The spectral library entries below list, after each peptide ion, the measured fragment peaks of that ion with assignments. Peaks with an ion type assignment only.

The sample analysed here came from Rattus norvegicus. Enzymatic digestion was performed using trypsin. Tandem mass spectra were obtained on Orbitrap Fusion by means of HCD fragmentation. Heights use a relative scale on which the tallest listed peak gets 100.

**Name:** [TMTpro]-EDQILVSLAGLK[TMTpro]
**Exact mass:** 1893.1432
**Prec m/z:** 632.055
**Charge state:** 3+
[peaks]
305.214|45 [intact tag]
451.320|100 [y1]
564.404|31 [y2]
621.425|63 [y3]
677.342|83 [b3]
692.463|25 [y4]
790.426|64 [b4]
903.510|20 [b5]
1071.598|13 [b7-H2O]
END
How sure: very high, 99%

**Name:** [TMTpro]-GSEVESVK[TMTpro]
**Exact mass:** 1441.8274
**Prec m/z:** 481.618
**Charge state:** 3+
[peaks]
159.113|17 [SV-CO internal]
187.108|2 [SV internal]
229.119|2 [EV internal]
305.215|13 [intact tag]
362.237|9 [b1]
421.274|4 [a2]
431.258|6 [b2-H2O]
449.269|16 [b2]
451.321|87 [y1]
550.317|23 [a3]
550.390|13 [y2]
560.302|5 [b3-H2O]
578.312|100 [b3]
637.422|13 [y3]
649.386|11 [a4]
677.381|26 [b4]
748.453|3 [y4-H2O]
766.463|2 [y4]
806.423|9 [b5]
875.444|9 [b6-H2O]
893.454|2 [b6]
END
How sure: very high, 99%

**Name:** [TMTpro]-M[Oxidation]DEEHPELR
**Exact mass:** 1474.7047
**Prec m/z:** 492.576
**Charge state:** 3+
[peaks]
158.092|25 [y1-NH3]
175.119|100 [y1]
288.203|38 [y2]
305.214|18 [intact tag]
326.182|7 [y5 2+]
417.246|9 [y3]
497.272|10 [y4-NH3]
503.278|17 [b2-CH4SO]
514.298|70 [y4]
632.321|13 [b3-CH4SO]
651.357|9 [y5]
761.364|15 [b4-CH4SO]
END
How sure: very high, 99%

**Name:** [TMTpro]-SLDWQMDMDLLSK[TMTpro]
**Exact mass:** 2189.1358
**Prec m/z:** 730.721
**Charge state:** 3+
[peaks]
159.092|53 [imm W]
201.124|5 [LS internal]
219.080|9 [MD-CO internal]
247.075|17 [MD internal]
305.215|22 [intact tag]
362.103|10 [DMD internal]
392.247|10 [b1]
451.321|36 [y1]
477.337|7 [a2]
487.322|7 [b2-H2O]
493.144|6 [MDMD internal]
505.332|51 [b2]
538.353|54 [y2]
620.359|100 [b3]
651.438|22 [y3]
778.443|6 [a4]
806.438|25 [b4]
934.498|25 [b5]
1180.566|6 [b7]
END
How sure: very high, 99%